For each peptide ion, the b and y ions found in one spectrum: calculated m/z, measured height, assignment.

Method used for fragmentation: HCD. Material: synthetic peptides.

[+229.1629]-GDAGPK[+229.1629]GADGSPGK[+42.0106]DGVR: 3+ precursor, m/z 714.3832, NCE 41
175.1190 32 y1
287.1917 6 b1
331.2088 100 y3
402.2186 45 b2
446.2358 7 y4
473.2557 11 b3
492.7976 8 b6(2+)
521.3083 5 b7(2+)
530.2772 15 b4
556.8268 5 b8(2+)
614.3403 55 b9(2+)
627.3300 2 b5
642.8511 9 b10(2+)
673.3628 4 y6
686.3671 21 b11(2+)
763.4042 7 b13(2+)
770.4155 16 y7
806.4362 6 y14(2+)
834.9470 8 y15(2+)
857.4476 3 y8
870.4655 15 y16(2+)
905.9704 10 b15(2+)
914.4690 49 y9
934.4811 2 b16(2+)
984.0154 5 b17(2+)
1029.4960 5 y10
1157.5546 10 y12

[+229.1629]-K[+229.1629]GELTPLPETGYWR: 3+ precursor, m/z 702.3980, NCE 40
175.1190 25 y1
294.2177 4 b1(2+)
322.7284 5 b2(2+)
361.1983 5 y2
387.2497 100 b3(2+)
443.7917 37 b4(2+)
454.7167 6 y7(2+)
494.3156 50 b5(2+)
524.2616 2 y3
542.8420 13 b6(2+)
581.2831 8 y4
599.3840 24 b7(2+)
644.4496 2 b2
682.3307 36 y5
712.4317 3 b9(2+)
762.9555 1 b10(2+)
773.4922 21 b3
791.4662 2 b11(2+)
811.3734 15 y6
886.5762 13 b4
908.4261 84 y7
966.0376 2 b13(2+)
987.6239 15 b5
1021.5101 10 y8
1118.5629 46 y9
1197.7607 6 b7
1219.6106 6 y10
1332.6947 5 y11
1518.7587 4 y13

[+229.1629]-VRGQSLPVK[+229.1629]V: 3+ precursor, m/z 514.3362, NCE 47
118.0863 2 y1
243.1735 23 b2(2+)
271.6842 11 b3(2+)
329.2386 29 b1
335.7135 20 b4(2+)
379.2296 67 b5(2+)
435.7716 34 b6(2+)
475.3441 100 y2
484.2979 27 b7(2+)
485.3397 17 b2
533.8322 6 b8(2+)
542.3612 33 b3
574.4125 32 y3
670.4198 7 b4
671.4653 51 y4
757.4518 18 b5
784.5494 3 y5
870.5359 14 b6
967.5886 3 b7
1066.6571 5 b8

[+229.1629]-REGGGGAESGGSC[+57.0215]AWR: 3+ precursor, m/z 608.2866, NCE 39
175.1190 67 y1
193.6393 6 b1(2+)
258.1606 7 b2(2+)
286.6713 3 b3(2+)
296.6367 5 y4(2+)
315.1821 4 b4(2+)
343.6928 5 b5(2+)
361.1983 20 y2
368.6634 2 y6(2+)
372.2035 25 b6(2+)
386.2713 3 b1
397.1741 3 y7(2+)
407.7221 30 b7(2+)
432.2354 23 y3
440.6902 4 y8(2+)
472.2434 100 b8(2+)
515.7594 30 b9(2+)
544.2701 23 b10(2+)
572.7809 31 b11(2+)
592.2661 30 y4
616.2969 26 b12(2+)
679.2980 19 y5
696.3122 37 b13(2+)
719.2943 1 y15(2+)
731.8307 26 b14(2+)
736.3195 31 y6
743.3998 9 b6
793.3410 61 y7
814.4369 11 b7
824.8704 12 b15(2+)
880.3730 75 y8
943.4795 10 b8
1009.4156 17 y9
1080.4528 3 y10
1087.5330 2 b10
1137.4742 2 y11
1194.4956 1 y12
1231.5864 2 b12
1308.5386 3 y14

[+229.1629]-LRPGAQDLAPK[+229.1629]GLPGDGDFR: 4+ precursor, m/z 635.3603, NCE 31
175.1190 2 y1
322.1874 64 y2
382.1721 1 y7(2+)
484.2798 13 b7(2+)
494.2358 7 y4
535.9996 1 b11(3+)
540.8218 3 b8(2+)
555.0067 2 b12(3+)
576.3403 7 b9(2+)
592.7014 16 b13(3+)
624.8668 1 b10(2+)
682.4018 19 b16(3+)
694.3802 6 y11(2+)
729.8987 2 y12(2+)
739.7512 100 b18(3+)
763.3369 6 y7
786.4408 6 y13(2+)
788.7740 2 b19(3+)
843.9543 1 y14(2+)
888.5485 4 b13(2+)
933.4424 1 y9
1151.6735 1 b9

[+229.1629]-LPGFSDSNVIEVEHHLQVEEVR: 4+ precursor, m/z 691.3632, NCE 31
175.1190 4 y1
274.1874 12 y2
343.2543 27 b1
403.2299 2 y3
497.3285 26 b3
505.2749 5 y8(2+)
532.2725 3 y4
539.6179 7 y13(3+)
572.6407 2 y14(3+)
573.8044 34 y9(2+)
610.6550 1 y15(3+)
631.3409 6 y5
638.3256 8 y10(2+)
639.6656 2 y16(3+)
644.3969 31 b4
687.8599 26 y11(2+)
731.4290 11 b5
744.3934 7 b18(3+)
752.3812 54 y12(2+)
759.3995 9 y6
808.9221 100 y13(2+)
846.4559 19 b6
858.4574 21 y14(2+)
863.4446 2 b21(3+)
872.4836 14 y7
915.4789 17 y15(2+)
933.4879 10 b7
958.9949 5 y16(2+)
1009.5425 15 y8
1016.5084 5 y17(2+)
1047.5309 29 b8
1060.0244 3 y18(2+)
1146.6014 11 y9
1275.6440 2 y10

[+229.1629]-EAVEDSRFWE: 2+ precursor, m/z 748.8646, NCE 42
148.0604 4 y1
334.1397 16 y2
359.2128 36 b1
430.2499 41 b2
508.7641 11 b7(2+)
529.3184 39 b3
637.3093 6 y4
658.3609 23 b4
724.3413 100 y5
773.3879 68 b5
839.3682 13 y6
860.4199 10 b6
1067.4792 8 y8
1138.5164 17 y9

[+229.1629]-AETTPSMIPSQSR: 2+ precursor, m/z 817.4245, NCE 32
175.1190 22 y1
262.1510 5 y2
301.2073 34 b1
390.2096 3 y3
430.2499 54 b2
477.2416 3 y4
531.2976 40 b3
574.2944 57 y5
632.3453 65 b4
687.3784 11 y6
816.4301 18 b6
905.4509 8 y8
947.4705 56 b7
1002.5037 100 y9
1060.5546 78 b8
1103.5514 23 y10
1204.5990 41 y11
1244.6394 3 b10
1333.6416 31 y12
1372.6980 2 b11
1459.7300 9 b12

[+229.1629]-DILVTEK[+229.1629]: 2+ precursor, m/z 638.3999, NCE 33
345.1971 100 b1
376.2757 65 y1
458.2812 70 b2
505.3183 24 y2
571.3653 92 b3
606.3660 95 y3
670.4337 71 b4
705.4344 64 y4
771.4814 19 b5
818.5185 56 y5
900.5240 20 b6
931.6025 36 y6